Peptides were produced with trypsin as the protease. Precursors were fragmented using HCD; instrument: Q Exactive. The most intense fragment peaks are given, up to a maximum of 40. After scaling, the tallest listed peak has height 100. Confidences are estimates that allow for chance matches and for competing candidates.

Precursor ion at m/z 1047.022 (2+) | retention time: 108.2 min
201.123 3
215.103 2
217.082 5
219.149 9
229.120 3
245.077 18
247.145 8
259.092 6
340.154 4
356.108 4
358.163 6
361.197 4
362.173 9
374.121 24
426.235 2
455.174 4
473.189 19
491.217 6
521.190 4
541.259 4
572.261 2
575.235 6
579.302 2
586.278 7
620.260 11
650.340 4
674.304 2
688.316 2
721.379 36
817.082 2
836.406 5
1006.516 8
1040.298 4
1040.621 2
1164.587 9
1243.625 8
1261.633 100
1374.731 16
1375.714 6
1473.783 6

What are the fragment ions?
361.197 = y2 +WR; 579.302 = y4 +AF; 650.340 = y5 +A; 721.379 = y6 +A; 836.406 = y7 +D; 1006.516 = y9 +GL; 1164.587 = y11 +GT; 1261.633 = y12 +P; 1374.731 = y13 +L; 1473.783 = y14 +V; 247.145 = b2 +FV; 362.173 = b3 +D; 491.217 = b4 +E; 620.260 = b5 +E; 1243.625 = y12-H2O; 219.149 = a2; 201.123 = internal EV-CO; 215.103 = internal VD; 217.082 = internal DE-CO; 229.120 = internal EV; 245.077 = internal DE; 259.092 = internal EE; 340.154 = internal EEV-H2O; 356.108 = internal DEE-H2O; 358.163 = internal EEV; 374.121 = internal DEE; 426.235 = internal PGTGL; 473.189 = internal VDEE; 541.259 = internal PGTGLD

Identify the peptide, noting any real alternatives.
FVDEEVLPGTGLDAAAFWR (99%)

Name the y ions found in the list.
y2, y4, y5, y6, y7, y9, y11, y12, y13 and y14.

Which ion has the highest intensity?
You are looking at y12 at m/z 1261.633, which corresponds to the last 12 residues (PGTGLDAAAFWR), charge 1+.